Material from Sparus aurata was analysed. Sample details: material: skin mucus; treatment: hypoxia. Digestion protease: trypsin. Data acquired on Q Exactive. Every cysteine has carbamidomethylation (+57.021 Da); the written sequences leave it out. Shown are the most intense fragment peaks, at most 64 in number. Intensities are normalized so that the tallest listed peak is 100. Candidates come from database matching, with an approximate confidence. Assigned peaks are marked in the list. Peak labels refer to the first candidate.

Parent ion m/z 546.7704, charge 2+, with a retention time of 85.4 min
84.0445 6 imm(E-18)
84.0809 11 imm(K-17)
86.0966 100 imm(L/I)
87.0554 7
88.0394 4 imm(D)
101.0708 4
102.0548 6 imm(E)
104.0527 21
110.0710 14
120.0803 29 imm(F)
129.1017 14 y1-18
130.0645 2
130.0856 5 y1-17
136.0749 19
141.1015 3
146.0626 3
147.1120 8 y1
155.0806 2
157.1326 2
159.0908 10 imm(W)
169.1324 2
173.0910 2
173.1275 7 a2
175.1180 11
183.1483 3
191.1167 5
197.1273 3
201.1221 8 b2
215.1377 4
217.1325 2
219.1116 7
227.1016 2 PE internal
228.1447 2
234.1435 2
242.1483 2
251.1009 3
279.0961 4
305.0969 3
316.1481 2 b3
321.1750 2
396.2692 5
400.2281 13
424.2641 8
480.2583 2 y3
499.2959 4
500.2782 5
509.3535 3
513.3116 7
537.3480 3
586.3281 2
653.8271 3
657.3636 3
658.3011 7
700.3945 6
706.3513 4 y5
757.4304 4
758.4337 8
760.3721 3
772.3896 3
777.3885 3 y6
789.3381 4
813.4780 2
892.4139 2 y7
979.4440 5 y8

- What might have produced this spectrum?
  ISDAPEWFK (0.99)

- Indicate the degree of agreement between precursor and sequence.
  theoretical_mz=546.7717; error=-2.3 ppm.